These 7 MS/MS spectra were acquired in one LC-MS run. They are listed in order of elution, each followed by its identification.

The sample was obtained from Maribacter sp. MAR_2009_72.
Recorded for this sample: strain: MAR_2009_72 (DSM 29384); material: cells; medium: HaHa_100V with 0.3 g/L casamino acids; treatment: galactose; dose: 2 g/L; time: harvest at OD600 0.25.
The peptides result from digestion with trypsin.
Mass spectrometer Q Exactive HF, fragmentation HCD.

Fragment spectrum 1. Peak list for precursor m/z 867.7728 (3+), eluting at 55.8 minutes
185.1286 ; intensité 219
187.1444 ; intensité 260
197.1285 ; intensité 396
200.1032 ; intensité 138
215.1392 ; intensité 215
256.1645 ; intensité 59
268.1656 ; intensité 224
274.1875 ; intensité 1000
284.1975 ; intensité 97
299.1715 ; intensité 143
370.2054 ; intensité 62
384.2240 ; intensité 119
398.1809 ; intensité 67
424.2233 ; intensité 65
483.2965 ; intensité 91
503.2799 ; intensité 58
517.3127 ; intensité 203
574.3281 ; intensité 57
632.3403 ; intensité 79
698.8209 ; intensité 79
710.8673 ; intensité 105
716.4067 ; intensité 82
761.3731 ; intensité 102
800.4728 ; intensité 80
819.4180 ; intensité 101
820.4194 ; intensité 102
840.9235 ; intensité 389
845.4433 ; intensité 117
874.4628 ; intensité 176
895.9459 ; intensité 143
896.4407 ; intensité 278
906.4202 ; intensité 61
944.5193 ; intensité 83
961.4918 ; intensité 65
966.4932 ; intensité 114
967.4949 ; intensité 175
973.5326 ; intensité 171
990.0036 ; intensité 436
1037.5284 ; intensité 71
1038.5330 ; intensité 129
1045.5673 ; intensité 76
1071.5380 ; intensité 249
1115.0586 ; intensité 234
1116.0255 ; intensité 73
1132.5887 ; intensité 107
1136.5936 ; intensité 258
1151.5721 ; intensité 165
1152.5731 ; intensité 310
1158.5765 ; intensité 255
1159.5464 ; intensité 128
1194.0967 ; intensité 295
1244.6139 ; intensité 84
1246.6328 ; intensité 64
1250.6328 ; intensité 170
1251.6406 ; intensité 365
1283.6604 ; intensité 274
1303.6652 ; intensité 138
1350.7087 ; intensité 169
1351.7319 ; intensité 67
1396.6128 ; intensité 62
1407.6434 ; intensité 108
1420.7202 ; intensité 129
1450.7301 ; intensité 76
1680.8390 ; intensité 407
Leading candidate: LTASSYGLQPYHFYVIEDKDVR (99%)
PTMs: none
Formula: C120H177N29O36
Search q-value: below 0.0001
Neutral mass: 2600.297 Da
Explained peaks:
y2: 274.1875
y4: 517.3127
y5: 632.3403
y6: 761.3731
y7: 874.4628
y8: 973.5326
y9: 1136.5936
y10: 1283.6604
y11: 1420.7202
y11 2+: 710.8673
y13: 1680.8390
y13 2+: 840.9235
y15 2+: 961.4918
y16 2+: 990.0036
y17 2+: 1071.5380
y18 2+: 1115.0586
y19 2+: 1158.5765
y20 2+: 1194.0967
y21 2+: 1244.6139
b2: 215.1392
y14-H2O 2+: 895.9459
y14-NH3 2+: 896.4407
b2-H2O: 197.1285
b3-H2O: 268.1656
a2: 187.1444
internal-GLQ: 299.1715
internal-PYH: 398.1809

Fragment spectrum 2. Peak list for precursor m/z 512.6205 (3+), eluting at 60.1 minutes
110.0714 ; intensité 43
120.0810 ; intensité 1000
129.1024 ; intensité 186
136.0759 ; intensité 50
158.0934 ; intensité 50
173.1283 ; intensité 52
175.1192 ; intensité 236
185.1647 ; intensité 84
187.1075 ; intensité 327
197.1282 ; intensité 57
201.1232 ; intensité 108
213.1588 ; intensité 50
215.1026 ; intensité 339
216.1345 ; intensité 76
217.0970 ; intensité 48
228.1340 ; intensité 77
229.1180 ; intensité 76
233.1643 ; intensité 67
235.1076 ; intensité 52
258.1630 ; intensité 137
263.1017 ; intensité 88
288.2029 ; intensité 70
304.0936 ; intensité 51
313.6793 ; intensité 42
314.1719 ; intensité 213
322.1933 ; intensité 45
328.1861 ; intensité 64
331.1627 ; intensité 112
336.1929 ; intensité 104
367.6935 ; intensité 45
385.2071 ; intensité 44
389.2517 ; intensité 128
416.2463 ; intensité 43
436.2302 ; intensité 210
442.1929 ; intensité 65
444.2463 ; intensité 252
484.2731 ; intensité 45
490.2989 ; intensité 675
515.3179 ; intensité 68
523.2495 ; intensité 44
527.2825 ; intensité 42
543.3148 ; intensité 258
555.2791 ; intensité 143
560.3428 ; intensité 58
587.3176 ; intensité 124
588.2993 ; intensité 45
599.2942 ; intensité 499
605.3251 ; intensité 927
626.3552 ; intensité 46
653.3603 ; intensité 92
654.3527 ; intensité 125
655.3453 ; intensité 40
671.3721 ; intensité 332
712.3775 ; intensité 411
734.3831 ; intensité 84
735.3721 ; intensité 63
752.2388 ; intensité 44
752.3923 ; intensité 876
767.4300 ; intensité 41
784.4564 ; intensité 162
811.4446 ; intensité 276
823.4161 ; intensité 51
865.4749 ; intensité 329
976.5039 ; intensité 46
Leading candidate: SKDIVQIFDTTLR (99%)
PTMs: none
Formula: C68H114N18O22
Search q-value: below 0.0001
Neutral mass: 1534.840 Da
Explained peaks:
y1: 175.1192
y2: 288.2029
y3: 389.2517
y4: 490.2989
y5: 605.3251
y6: 752.3923
y7: 865.4749
b2: 216.1345
b3: 331.1627
b4: 444.2463
b5: 543.3148
b6: 671.3721
b6 2+: 336.1929
b7: 784.4564
y1-NH3: 158.0934
y5-H2O: 587.3176
y5-NH3: 588.2993
y6-H2O: 734.3831
y6-NH3: 735.3721
y6-H2O 2+: 367.6935
y8-NH3: 976.5039
b6-H2O: 653.3603
b6-NH3: 654.3527
b7-NH3: 767.4300
a5: 515.3179
internal-IV-CO: 185.1647
internal-DI-CO: 201.1232
internal-IV: 213.1588
internal-VQ: 228.1340
internal-DI: 229.1180
internal-FD-CO: 235.1076
internal-FD: 263.1017
internal-DIV: 328.1861
imm F: 120.0810
Another precursor seems to contribute: DVVLYGFGR, 2+, precursor 513.28. Ions: b2 215.1026, b3 314.1719, y4 436.2302, y5 599.2942, y6 712.3775, y7 811.4446

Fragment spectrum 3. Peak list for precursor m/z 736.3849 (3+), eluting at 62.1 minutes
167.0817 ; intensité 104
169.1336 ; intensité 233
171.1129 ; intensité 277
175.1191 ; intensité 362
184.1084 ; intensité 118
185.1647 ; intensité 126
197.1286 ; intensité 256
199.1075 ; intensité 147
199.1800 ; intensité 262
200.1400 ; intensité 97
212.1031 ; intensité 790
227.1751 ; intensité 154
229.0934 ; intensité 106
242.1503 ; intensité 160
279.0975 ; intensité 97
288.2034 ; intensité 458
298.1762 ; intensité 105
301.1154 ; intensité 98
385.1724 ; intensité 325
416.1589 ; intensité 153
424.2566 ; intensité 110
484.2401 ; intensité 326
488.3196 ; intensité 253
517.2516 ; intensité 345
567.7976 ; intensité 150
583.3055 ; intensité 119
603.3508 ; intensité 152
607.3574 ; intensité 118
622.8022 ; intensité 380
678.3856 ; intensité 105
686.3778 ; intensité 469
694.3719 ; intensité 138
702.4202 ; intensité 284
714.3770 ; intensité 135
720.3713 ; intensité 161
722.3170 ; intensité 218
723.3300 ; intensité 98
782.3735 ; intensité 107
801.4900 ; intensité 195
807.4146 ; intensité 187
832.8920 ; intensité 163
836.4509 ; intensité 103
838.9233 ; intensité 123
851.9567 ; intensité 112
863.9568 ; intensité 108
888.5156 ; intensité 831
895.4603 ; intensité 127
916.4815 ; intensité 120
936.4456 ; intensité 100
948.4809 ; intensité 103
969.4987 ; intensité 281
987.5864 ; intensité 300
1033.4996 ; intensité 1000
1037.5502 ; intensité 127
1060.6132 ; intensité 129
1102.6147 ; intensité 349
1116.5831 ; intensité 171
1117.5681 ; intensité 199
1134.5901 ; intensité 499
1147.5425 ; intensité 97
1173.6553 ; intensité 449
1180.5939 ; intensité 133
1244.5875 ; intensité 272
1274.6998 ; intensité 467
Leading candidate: AVAFSIADGQLPSNTGAGYVIR (90%)
PTMs: none
Formula: C98H155N27O31
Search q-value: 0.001
Neutral mass: 2206.133 Da
Explained peaks:
y1: 175.1191
y2: 288.2034
y5: 607.3574
y11: 1134.5901
y11 2+: 567.7976
b2: 171.1129
b3: 242.1503
y11-H2O: 1116.5831
y11-NH3: 1117.5681
Another precursor seems to contribute: VPTADVSVVDLTVR, 2+, precursor 735.91. Ions: b2 197.1286, b3 298.1762, b5 484.2401, y4 488.3196, b6 583.3055, y5 603.3508, y6 702.4202, y8 888.5156, y9 987.5864, y10 1102.6147, y11 1173.6553, y12 1274.6998

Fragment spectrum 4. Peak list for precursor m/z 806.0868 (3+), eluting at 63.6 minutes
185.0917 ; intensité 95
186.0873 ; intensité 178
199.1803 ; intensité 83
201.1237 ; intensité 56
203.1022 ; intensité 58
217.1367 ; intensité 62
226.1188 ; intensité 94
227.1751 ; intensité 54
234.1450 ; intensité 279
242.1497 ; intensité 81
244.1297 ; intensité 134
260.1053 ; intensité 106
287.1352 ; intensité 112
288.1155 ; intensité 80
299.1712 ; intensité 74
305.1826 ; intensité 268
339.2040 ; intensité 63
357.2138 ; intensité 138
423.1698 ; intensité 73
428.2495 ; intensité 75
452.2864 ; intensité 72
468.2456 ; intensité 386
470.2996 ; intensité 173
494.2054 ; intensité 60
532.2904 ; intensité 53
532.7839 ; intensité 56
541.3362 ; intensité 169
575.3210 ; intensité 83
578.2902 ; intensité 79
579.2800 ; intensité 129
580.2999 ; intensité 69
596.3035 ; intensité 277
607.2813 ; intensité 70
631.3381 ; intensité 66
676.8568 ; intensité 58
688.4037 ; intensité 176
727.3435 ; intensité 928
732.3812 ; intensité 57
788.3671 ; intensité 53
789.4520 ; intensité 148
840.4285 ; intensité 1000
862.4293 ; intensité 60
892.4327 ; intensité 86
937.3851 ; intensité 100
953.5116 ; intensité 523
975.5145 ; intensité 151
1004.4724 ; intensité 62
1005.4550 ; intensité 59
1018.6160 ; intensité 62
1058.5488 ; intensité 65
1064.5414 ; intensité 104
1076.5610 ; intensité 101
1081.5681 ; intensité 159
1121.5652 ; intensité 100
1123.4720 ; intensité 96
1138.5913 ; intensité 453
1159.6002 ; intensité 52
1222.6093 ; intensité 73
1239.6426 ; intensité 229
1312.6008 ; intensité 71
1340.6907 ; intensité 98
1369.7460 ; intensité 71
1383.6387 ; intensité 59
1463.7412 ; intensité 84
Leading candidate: IDKIAFTGETTTGQLIMQYASK (99%)
PTMs: none
Formula: C107H174N26O35S
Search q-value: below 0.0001
Neutral mass: 2415.239 Da
Explained peaks:
y2: 234.1450
y3: 305.1826
y4: 468.2456
y5: 596.3035
y6: 727.3435
y7: 840.4285
y8: 953.5116
y9: 1081.5681
y10: 1138.5913
y11: 1239.6426
y12: 1340.6907
b3: 357.2138
b4: 470.2996
b5: 541.3362
b6: 688.4037
b7: 789.4520
b9: 975.5145
b10: 1076.5610
b14: 1463.7412
y5-H2O: 578.2902
y5-NH3: 579.2800
y9-NH3: 1064.5414
y10-NH3: 1121.5652
y11-NH3: 1222.6093
b3-H2O: 339.2040
b4-H2O: 452.2864
b10-H2O: 1058.5488
b11-H2O: 1159.6002
b11-H2O 2+: 580.2999
a2: 201.1237
internal-TT-H2O: 185.0917
internal-GQ: 186.0873
internal-LI-CO: 199.1803
internal-TT: 203.1022
internal-LI: 227.1751
internal-QL: 242.1497
internal-DK: 244.1297
internal-MQ: 260.1053
internal-TGQ: 287.1352
internal-GQL: 299.1712
internal-MQY: 423.1698
internal-DKIA: 428.2495
internal-MQYA: 494.2054

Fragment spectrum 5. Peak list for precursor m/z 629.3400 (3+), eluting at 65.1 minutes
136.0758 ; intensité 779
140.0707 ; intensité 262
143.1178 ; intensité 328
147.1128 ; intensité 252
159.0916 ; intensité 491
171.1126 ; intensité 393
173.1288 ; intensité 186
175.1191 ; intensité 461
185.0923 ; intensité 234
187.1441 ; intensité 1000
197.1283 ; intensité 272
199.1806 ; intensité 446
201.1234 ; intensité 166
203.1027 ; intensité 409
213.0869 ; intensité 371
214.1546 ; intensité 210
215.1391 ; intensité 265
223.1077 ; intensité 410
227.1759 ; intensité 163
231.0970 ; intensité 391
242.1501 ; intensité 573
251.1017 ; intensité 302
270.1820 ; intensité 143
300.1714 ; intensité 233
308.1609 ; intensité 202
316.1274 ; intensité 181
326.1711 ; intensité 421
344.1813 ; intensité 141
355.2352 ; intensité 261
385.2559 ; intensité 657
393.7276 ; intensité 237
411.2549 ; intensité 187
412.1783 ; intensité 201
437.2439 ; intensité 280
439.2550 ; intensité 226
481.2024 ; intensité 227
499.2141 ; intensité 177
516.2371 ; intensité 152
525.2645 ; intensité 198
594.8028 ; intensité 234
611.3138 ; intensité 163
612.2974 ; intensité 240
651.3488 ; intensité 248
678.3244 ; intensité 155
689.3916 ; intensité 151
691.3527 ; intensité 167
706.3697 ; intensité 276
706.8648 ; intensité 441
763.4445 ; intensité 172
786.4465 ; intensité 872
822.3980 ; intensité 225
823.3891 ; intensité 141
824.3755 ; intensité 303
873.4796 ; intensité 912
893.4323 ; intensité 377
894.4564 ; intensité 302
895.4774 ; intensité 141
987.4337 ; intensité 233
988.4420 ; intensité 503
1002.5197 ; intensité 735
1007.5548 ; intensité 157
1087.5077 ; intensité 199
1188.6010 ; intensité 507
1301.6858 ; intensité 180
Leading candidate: ETIIQLWESPSELGKR (99%)
PTMs: none
Formula: C84H136N22O27
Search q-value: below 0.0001
Neutral mass: 1884.998 Da
Explained peaks:
y1: 175.1191
y6: 689.3916
y7: 786.4465
y7 2+: 393.7276
y8: 873.4796
y8 2+: 437.2439
y9: 1002.5197
y10: 1188.6010
y10 2+: 594.8028
y11: 1301.6858
y11 2+: 651.3488
b2: 231.0970
b3: 344.1813
y12-H2O 2+: 706.3697
y12-NH3 2+: 706.8648
b2-H2O: 213.0869
b3-H2O: 326.1711
b4-H2O: 439.2550
a2: 203.1027
internal-IIQ: 355.2352
imm W: 159.0916

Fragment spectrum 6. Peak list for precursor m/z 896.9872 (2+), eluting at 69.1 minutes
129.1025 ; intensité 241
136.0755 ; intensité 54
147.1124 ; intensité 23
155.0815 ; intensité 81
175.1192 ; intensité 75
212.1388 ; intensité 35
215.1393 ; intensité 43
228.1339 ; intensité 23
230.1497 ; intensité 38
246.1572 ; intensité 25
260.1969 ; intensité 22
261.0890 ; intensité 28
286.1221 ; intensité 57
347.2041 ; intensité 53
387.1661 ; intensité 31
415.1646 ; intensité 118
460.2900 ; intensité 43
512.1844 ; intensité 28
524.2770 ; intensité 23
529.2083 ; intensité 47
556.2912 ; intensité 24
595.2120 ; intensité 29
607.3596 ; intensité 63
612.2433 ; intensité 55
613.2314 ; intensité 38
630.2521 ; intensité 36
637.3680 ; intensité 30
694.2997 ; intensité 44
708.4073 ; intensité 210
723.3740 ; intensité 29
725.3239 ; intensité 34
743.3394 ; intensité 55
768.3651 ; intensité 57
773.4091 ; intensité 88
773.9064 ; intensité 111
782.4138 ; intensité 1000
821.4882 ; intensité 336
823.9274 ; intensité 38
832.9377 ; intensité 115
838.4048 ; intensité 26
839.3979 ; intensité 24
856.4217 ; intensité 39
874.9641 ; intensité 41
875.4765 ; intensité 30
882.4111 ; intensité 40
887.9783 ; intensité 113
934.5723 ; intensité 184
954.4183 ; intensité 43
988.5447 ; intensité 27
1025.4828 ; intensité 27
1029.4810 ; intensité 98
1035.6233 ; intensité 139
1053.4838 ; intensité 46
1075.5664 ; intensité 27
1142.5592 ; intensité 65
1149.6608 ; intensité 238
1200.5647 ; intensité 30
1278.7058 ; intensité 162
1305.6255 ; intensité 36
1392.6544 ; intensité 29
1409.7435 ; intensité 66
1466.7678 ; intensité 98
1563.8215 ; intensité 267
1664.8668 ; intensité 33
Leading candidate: KTPGMENTIITFLTAR (99%)
PTMs: none
Formula: C79H133N21O24S
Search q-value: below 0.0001
Neutral mass: 1791.960 Da
Explained peaks:
y1: 175.1192
y2: 246.1572
y3: 347.2041
y4: 460.2900
y5: 607.3596
y6: 708.4073
y7: 821.4882
y8: 934.5723
y9: 1035.6233
y10: 1149.6608
y11: 1278.7058
y12: 1409.7435
y13: 1466.7678
y14: 1563.8215
y14 2+: 782.4138
y15: 1664.8668
y15 2+: 832.9377
b2: 230.1497
y14-H2O 2+: 773.4091
y14-NH3 2+: 773.9064
y15-H2O 2+: 823.9274
b2-H2O: 212.1388
prec-H2O 2+: 887.9783
internal-PG: 155.0815
internal-TI: 215.1393
internal-ME: 261.0890
internal-PGM: 286.1221
internal-PGME: 415.1646
internal-PGMEN: 529.2083
internal-PGMENT: 630.2521

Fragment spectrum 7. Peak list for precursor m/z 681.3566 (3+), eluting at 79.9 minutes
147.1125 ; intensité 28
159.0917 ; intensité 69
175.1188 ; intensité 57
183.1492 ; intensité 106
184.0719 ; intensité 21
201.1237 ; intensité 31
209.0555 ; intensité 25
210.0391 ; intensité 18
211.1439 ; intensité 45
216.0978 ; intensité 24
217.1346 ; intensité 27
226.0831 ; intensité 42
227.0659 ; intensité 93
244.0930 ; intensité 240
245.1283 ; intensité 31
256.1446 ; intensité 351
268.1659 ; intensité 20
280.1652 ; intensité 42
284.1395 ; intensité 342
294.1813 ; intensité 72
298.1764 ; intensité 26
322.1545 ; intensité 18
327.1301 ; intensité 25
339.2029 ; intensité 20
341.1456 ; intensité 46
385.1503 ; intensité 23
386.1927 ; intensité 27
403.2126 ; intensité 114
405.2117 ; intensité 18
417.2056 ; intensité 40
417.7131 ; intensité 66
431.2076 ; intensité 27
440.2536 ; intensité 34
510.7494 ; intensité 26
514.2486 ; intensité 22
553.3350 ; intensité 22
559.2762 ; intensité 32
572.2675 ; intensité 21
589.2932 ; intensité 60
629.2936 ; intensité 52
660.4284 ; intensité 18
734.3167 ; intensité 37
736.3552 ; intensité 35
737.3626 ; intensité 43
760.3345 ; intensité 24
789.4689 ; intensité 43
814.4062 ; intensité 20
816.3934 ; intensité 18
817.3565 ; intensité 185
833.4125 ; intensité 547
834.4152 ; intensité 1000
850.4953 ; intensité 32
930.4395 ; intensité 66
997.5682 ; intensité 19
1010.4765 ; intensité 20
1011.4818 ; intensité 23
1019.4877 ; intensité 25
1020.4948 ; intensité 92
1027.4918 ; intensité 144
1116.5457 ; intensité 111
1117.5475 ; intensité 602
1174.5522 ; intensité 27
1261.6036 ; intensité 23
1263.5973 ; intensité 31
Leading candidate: LGLSVTPLSFPIGMGYDFK (90%)
PTMs: none
Formula: C97H148N20O26S
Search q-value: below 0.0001
Neutral mass: 2041.048 Da
Explained peaks:
y1: 147.1125
y2: 294.1813
y4: 572.2675
y5: 629.2936
y6: 760.3345
y7: 817.3565
y8: 930.4395
y9: 1027.4918
y9 2+: 514.2486
y10: 1174.5522
y11: 1261.6036
y9-NH3: 1010.4765
b6-H2O: 553.3350
b9-H2O: 850.4953
b10-H2O: 997.5682
y9-NH3 13C: 1011.4818